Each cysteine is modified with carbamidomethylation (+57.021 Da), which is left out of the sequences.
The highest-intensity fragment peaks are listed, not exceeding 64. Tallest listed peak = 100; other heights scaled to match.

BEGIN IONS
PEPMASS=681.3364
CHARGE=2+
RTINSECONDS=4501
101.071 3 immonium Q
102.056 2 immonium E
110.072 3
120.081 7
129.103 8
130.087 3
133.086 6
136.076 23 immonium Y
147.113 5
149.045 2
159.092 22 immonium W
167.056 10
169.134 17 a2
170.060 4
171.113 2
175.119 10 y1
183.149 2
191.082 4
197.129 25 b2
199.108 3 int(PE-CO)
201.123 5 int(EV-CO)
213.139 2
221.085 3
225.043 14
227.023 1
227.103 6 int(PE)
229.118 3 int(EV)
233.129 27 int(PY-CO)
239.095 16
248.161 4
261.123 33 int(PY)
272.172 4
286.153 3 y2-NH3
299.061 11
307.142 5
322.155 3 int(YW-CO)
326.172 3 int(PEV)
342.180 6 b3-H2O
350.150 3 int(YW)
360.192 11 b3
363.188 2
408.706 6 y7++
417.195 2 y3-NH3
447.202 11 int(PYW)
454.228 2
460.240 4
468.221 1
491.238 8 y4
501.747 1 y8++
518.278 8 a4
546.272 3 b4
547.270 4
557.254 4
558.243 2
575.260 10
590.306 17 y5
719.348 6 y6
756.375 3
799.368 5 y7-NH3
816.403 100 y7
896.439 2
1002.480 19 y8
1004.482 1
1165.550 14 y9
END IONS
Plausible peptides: {"VPYWPEVGMQR": "99%"}
Modified residues: none; Molecular formula: C63H92N16O16S; Precursor mass error: -1.1 ppm; Explained intensity: 73%; Cleavages seen: 7 of 10; Protein's organism: Homo sapiens; Measured neutral mass: 1360.658 Da

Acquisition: Sample: Homo sapiens. Sample details: material: primary macrophages; treatment: influenza A virus infection (H3N2 Udorn); time: 6 h; extract: phosphopeptide enrichment (iron affinity); method: Q Exactive positive DDA top10 HCD, 110 min gradient. MS2 fragmentation method: HCD.